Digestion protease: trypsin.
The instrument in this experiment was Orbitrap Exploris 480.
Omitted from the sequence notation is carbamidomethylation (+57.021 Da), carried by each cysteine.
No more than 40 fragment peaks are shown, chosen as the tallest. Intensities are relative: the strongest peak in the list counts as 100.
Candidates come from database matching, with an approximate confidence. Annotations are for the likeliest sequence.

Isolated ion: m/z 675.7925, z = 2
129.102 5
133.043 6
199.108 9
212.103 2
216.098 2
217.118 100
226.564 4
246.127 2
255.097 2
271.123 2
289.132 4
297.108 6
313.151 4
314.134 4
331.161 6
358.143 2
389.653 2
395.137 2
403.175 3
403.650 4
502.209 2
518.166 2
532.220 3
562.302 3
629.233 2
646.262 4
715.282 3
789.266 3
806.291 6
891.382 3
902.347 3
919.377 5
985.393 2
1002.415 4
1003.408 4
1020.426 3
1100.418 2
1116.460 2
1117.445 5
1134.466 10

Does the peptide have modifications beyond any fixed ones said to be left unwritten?
Negative.

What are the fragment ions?
y_2 217.118, y_3 331.161, b_2 289.132, b_3 403.175, b_4 532.220, b_5 646.262, b_6 806.291, b_6 2+ 403.650, b_7 919.377, b_8 1020.426, b_9 1134.466, y_2-H2O 199.108, y_3-H2O 313.151, y_3-NH3 314.134, b_2-H2O 271.123, b_5-NH3 629.233, b_6-NH3 789.266, b_6-NH3 2+ 395.137, b_7-NH3 902.347, b_8-H2O 1002.415, b_9-H2O 1116.460, b_9-NH3 1117.445, a_1 133.043, a_7 891.382, int(NP) 212.103, int(TN) 216.098, int(NENC) 518.166

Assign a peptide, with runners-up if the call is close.
CKNENCITNPT
How sure: confident